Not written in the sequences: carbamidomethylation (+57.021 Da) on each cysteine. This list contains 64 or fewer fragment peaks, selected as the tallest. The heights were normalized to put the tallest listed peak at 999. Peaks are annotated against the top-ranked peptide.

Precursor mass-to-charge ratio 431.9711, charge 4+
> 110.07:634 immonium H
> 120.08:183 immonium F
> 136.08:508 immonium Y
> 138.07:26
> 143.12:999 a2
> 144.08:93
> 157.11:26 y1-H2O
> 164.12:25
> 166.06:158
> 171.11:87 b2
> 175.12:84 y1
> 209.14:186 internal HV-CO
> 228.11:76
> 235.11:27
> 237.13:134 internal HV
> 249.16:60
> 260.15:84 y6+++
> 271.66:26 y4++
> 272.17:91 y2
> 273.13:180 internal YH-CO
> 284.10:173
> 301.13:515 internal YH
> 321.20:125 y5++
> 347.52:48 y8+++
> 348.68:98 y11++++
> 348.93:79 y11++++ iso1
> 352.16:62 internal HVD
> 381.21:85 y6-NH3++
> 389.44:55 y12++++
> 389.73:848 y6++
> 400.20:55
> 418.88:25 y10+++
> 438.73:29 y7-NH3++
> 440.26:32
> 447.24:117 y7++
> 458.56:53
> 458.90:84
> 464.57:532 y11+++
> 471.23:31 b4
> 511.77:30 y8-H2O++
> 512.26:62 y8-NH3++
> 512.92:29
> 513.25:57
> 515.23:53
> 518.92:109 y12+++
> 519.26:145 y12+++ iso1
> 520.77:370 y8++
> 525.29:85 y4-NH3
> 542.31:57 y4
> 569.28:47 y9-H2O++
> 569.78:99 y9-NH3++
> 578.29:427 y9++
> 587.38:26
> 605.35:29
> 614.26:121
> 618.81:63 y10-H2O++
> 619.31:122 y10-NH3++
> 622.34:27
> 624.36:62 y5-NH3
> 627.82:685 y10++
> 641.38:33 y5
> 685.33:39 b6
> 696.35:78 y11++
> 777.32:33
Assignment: GLYHVDFDHVNRPR (confidence 99%)
Formula: C77H113N25O21; Intensity explained: 87%

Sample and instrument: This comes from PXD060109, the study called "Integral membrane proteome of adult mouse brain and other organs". The biological material was derived from Mus musculus. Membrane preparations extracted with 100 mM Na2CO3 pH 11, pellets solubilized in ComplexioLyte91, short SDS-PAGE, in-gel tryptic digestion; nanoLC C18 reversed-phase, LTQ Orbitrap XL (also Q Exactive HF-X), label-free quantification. Sample conditions: genotype: wild type; material: intestine; extract: integral membrane fraction (carbonate-extracted); time: adult. Proteolytic enzyme: trypsin.